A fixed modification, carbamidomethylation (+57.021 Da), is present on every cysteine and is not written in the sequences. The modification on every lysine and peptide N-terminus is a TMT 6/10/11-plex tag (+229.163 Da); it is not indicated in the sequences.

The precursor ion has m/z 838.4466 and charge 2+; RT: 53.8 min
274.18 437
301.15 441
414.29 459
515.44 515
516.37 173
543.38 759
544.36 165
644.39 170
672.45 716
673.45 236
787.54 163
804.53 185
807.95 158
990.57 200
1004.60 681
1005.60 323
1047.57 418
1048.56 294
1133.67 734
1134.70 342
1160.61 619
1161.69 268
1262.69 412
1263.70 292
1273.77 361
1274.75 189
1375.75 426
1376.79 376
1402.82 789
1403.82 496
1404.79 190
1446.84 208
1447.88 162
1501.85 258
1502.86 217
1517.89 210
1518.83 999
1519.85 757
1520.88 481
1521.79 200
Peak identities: 274.18 = y2 +VR, 516.37 = y4 +IE, 787.54 = y7 +TGL, 1004.60 = y9 +CG, 1133.67 = y10 +E, 1262.69 = y11 +E, 1375.75 = y12 +L, 301.15 = b1 +A, 414.29 = b2 +L, 543.38 = b3 +E, 672.45 = b4 +E, 990.57 = b7 +CGT, 1047.57 = b8 +G, 1160.61 = b9 +L, 1273.77 = b10 +I, 1402.82 = b11 +E, 1501.85 = b12 +V, 515.44 = a3, 644.39 = a4, 804.53 = a5, 544.36 = b3 isotope, 673.45 = b4 isotope, 1005.60 = y9 isotope, 1048.56 = b8 isotope, 1134.70 = y10 isotope, 1161.69 = b9 isotope, 1263.70 = y11 isotope, 1274.75 = b10 isotope, 1376.79 = y12 isotope, 1403.82 = b11 isotope, 1502.86 = b12 isotope
Top hit: ALEECGTGLIEVR (prob. 0.99)
PTMs: only the fixed ones
Elemental formula: C68[13C]4H123N18[15N]O24S
Calculated mass: 1674.8814 Da
Share of listed intensity explained: 78%
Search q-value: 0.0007
Source protein: Prohibitin (PCAL00307_LOCUS4046, A0A7S4E3P4)
Residues: 226-238
Taxon: Pelagomonas calceolata
Precursor neutral mass: 1674.879 Da
Residues the ladder does not order: C5-G6

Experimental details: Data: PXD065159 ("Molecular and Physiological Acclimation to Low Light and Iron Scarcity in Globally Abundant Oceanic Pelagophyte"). Organism: Pelagomonas calceolata. Conditions of this sample: strain: CCMP1756; material: cells; medium: Aquil synthetic seawater; mixed conditions: iron replete, deplete and resupply at high and low light, day and night, plus pooled reference; fraction: 3. Peptides were produced with trypsin as the protease. The instrument was LTQ Orbitrap Velos, and the fragmentation method was CID. The fragment scans are low resolution (about ±0.5 m/z).